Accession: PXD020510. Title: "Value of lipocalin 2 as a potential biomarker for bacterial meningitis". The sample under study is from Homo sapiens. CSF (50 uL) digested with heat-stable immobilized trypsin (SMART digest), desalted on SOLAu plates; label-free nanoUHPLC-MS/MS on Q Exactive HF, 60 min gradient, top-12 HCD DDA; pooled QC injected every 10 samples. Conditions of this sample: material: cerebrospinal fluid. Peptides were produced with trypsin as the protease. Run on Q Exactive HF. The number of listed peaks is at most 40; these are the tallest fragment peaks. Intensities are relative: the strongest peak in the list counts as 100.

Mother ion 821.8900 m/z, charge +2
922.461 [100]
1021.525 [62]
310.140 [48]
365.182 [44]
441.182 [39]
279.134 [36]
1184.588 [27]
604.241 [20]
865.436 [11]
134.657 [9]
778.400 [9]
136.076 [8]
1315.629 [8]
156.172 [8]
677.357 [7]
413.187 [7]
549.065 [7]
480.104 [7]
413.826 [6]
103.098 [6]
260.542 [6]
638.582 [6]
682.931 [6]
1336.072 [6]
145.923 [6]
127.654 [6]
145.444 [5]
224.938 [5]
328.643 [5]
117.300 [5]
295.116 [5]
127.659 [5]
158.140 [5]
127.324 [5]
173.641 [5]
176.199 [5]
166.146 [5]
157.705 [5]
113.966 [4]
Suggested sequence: EPTMYVGSTSVQTSR
Conf.: near certain
Molecular formula: C68H111N19O26S | Calculated mass: 1641.7668 Da | Bonds covered: 7 of 14 | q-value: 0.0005 | Protein match: Complement C1s subcomponent (C1S, P09871) | Species: Homo sapiens | Order not fixed by the main ion series: E1-T3, S10-R15
Labelled peaks: imm Y (136.076); b3-H2O (310.140); b4-H2O (441.182); b5-H2O (604.241); y6 (677.357); y7 (778.400); y8 (865.436); y9 (922.461); y10 (1021.525); y11 (1184.588); y12 (1315.629)